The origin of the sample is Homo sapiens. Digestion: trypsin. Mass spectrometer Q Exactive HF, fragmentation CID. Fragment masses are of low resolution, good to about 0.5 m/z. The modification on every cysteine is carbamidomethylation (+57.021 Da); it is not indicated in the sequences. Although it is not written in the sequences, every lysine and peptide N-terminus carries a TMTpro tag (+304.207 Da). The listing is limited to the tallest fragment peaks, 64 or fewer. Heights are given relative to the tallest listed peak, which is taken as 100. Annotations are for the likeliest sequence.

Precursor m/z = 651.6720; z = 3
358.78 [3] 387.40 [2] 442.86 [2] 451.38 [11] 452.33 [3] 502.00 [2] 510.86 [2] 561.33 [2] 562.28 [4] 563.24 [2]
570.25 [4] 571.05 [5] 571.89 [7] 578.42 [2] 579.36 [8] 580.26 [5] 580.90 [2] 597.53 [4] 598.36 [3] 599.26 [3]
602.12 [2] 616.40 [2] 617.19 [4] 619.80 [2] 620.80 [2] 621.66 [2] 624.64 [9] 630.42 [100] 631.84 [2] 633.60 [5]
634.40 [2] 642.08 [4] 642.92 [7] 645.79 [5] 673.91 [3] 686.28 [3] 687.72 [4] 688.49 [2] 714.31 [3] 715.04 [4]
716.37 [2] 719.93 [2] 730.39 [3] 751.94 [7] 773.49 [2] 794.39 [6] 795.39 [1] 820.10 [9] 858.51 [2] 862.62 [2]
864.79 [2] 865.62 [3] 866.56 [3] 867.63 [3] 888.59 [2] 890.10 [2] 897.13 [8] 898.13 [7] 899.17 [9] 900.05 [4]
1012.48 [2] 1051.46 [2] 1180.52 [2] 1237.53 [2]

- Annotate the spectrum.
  [(451.38, "y1 +K"), (579.36, "y2 +Q"), (794.39, "b4"), (1051.46, "b6 +QE"), (1180.52, "b7 +E"), (1237.53, "b8 +G"), (795.39, "b4 13C")]

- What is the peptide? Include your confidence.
  M[+15.9949]QVDQEEGHQK
Confidence: 99%

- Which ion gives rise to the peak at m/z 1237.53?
  Identity of m/z 1237.53: b8 - the first 8 residues (MQVDQEEG), charge 1+.

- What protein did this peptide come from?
  Heat shock 70 kDa protein 4L (HSPA4L, O95757), residues 529 to 539.

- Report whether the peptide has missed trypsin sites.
  No site was missed.

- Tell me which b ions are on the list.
  b4, b6, b7 and b8.